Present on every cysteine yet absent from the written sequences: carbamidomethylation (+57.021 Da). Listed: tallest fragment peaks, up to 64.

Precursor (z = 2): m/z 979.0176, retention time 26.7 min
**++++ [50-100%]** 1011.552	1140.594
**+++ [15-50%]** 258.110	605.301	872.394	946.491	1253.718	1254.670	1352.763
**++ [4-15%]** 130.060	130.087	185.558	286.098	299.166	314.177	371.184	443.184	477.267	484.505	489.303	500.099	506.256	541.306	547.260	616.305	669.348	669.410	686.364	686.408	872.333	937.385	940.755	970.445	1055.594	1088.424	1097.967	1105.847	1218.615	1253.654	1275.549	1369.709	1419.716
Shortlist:
* ALQEYVLEPNNPTLDIK (confidence 90%)
Modifications: none
Precursor error: +0.1 ppm
Backbone bonds with an ion: 5 of 16
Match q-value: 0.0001
Order not shown by the fragments: A1-Y5, P9-N11, P12-K17
Marked peaks: y_1-NH3 130.087, internal-QE 258.110, b_5 605.301, b_6-H2O 686.364, y_6 686.408, b_8 946.491, y_9 1011.552, y_10 1140.594, y_11 1253.654, y_12 1352.763

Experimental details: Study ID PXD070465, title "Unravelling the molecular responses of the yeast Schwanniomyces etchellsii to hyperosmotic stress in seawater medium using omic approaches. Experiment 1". Sample conditions: organism: Schwanniomyces etchellsii; strain: CECT 11406; material: yeast cells. Protein cleavage by trypsin. MS/MS acquired on TripleTOF 6600+.